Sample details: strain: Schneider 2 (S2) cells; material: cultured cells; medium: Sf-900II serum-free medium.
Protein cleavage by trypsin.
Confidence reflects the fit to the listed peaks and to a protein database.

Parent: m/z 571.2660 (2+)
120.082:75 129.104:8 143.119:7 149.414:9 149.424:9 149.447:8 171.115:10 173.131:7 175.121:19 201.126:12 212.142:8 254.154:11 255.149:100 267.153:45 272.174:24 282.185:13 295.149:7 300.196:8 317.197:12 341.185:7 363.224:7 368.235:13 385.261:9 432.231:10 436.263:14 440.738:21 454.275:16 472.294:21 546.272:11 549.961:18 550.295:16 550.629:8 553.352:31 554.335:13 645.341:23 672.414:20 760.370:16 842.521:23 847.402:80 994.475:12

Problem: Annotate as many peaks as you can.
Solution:
847.402 → y8
120.082 → immonium F
267.153 → a2
645.341 → y6
175.121 → y1
760.370 → y7
994.475 → y9
317.197 → y3
546.272 → y5
432.231 → y4
295.149 → b2

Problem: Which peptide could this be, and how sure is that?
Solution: {"FFSDVNDAAR": 0.99}